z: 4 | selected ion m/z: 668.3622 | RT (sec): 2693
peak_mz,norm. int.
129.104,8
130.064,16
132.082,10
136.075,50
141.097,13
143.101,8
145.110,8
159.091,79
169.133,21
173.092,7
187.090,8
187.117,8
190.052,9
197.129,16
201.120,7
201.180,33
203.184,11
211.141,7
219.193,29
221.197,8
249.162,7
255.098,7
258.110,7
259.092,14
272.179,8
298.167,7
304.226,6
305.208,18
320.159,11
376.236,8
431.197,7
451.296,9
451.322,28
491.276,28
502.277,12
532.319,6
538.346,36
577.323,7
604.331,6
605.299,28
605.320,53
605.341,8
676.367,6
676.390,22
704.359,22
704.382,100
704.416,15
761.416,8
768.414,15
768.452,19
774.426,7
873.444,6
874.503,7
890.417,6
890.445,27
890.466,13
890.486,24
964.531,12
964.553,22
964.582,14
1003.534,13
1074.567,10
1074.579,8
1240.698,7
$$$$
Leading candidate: (+304.21)-ADNVWLAAEGVYLPVTESK(+304.21) (confidence 99%)
Chemical formula: C108[13C]14H192N28[15N]2O36
Calculated monoisotopic mass: 2669.4526 Da
Precursor error: -12.3 ppm
Explained intensity: 50%
Cleavages seen: 11 of 18
Species: Arachis hypogaea
Fragment ions: 136.075: imm Y, 159.091: imm W, 201.120: internal VT, 211.141: internal LP, 305.208: tag ion, 320.159: internal GVY, 451.322: y1, 491.276: b2, 538.346: y2, 577.323: a3, 605.320: b3, 676.390: a4, 704.382: b4, 768.452: y4, 873.444: b5-NH3, 890.466: b5, 964.553: y6, 1003.534: b6, 1074.579: b7, 1240.698: y8

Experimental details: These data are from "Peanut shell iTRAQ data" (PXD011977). Taxon: Arachis hypogaea. Sample details: run type: fraction series; material: shell; extract: high-pH reversed-phase peptide fraction; itraq channels: mixed treatment conditions. Enzyme: trypsin. Spectrometer: TripleTOF 5600.